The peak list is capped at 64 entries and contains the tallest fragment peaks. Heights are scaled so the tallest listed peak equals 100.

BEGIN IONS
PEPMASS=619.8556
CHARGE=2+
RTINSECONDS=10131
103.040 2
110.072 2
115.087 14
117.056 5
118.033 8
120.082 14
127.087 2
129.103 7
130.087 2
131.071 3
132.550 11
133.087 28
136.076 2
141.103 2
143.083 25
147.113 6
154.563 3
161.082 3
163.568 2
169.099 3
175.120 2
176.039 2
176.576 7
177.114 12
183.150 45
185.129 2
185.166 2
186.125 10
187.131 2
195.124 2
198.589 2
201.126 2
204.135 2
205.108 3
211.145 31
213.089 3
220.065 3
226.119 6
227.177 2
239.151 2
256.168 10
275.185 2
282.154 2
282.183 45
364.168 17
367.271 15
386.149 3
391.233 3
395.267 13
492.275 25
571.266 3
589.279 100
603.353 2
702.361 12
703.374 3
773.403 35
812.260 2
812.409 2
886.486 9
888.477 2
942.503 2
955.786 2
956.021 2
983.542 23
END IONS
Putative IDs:
1. [+43.0058]-VIPLAIPQC[+57.0215]GK (secure)
PTMs: carbamylation on the N-terminus and carbamidomethylation on C9 | Chemical formula: C55H95N15O15S | Source protein: Alcohol dehydrogenase 1A (ADH1A, P07327) | Measured neutral mass: 1237.697 Da
Fragment matches:
a1: 115.09
y1-H2O: 129.10
y1-NH3: 130.09
b1: 143.08
y1: 147.11
internal-IP-CO: 183.15
internal-LA: 185.13
y2-H2O: 186.13
y2: 204.14
internal-IP: 211.15
internal-PQ: 226.12
b2: 256.17
internal-PLA: 282.18
y3: 364.17
internal-PQC[+57.0215]: 386.15
internal-IPLA: 395.27
y9(2+): 492.28
y5: 589.28
y6: 702.36
y7: 773.40
y8: 886.49
y9: 983.54

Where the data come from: The origin of the sample is Homo sapiens. Experimental condition: method: Q Exactive, LC-MS/MS. Digestion protease: trypsin. Ions fragmented via HCD.